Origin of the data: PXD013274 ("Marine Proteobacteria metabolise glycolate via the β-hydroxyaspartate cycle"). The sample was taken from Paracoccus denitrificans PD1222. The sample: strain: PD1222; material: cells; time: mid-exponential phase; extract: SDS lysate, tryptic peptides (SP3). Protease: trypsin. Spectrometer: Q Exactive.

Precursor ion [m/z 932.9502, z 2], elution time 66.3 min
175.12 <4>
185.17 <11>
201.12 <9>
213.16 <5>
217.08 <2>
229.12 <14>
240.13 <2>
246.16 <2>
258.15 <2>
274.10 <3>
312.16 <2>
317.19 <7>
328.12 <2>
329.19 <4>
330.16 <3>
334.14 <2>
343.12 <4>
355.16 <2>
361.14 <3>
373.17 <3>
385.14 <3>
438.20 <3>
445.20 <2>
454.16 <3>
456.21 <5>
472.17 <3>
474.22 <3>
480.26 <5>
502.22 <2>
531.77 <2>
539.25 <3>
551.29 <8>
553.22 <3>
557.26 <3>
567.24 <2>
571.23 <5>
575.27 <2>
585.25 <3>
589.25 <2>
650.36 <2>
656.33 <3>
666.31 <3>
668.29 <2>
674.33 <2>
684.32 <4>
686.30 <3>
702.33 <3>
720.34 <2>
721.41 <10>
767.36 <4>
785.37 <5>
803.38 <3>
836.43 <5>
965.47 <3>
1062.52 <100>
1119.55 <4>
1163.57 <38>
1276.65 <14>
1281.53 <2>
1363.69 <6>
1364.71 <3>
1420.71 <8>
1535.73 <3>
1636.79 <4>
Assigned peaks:
ion	m/z
y1 +R	175.12
y2 +A	246.16
y3 +A	317.19
y4 +Y	480.26
y5 +A	551.29
y6 +V	650.36
y7 +A	721.41
y8 +D	836.43
y9 +E	965.47
y10 +P	1062.52
y10^2+	531.77
y11 +T	1163.57
y12 +L	1276.65
y13 +S	1363.69
y14 +G	1420.71
y15 +D	1535.73
y16 +T	1636.79
b2 +VE	229.12
b3 +T	330.16
b4 +D	445.20
b5 +G	502.22
b6 +S	589.25
b7 +L	702.33
b8 +T	803.38
b3-H2O	312.16
b6-H2O	571.23
b7-H2O	684.32
b8-H2O	785.37
a2	201.12
a5	474.22
a7	674.33
int(TD)	217.08
int(GSL-H2O)	240.13
int(GSL)	258.15
int(TDG)	274.10
int(TDGS)	361.14
int(DGSL)	373.17
Interpretation: VETDGSLTPEDAVAYAAR (almost certain, 99%)
Mods: none | Calculated monoisotopic mass: 1863.8850 Da | Mass error: +0.4 ppm | Intensity explained: 77% | Bond coverage: 16 of 17 | Observed mass: 1863.886 Da | Order taken from the database: V1-E2